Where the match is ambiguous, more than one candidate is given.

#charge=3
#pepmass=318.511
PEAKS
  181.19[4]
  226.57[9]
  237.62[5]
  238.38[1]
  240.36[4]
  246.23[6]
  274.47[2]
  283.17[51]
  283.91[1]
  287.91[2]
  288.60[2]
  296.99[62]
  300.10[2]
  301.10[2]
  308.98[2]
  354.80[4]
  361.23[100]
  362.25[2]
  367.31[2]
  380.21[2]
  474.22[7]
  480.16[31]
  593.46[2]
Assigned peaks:
246.23 → y2 +AR
361.23 → y3 +D
181.19 → y3²⁺
474.22 → y4 +I
237.62 → y4²⁺
480.16 → b4
593.46 → b5 +I
296.99 → b5²⁺
354.80 → b6²⁺ +D
362.25 → y3+i
Likeliest peptide: THQLIDAR
Conf.: probable
Close rivals: none
Modifications: none
Explained intensity: 73%
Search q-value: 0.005
Measured neutral mass: 952.511 Da
Order not fixed by the main ion series: T1-L4, A7-R8

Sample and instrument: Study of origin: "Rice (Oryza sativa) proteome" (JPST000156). Origin (species): Oryza sativa. Sample details: material: undifferentiated cultured cells; extract: tryptic digest; fraction: IEF fraction 4. The digest was prepared with trypsin. Mass spectrometer: LTQ Orbitrap. Fragment tolerance: 0.5 m/z.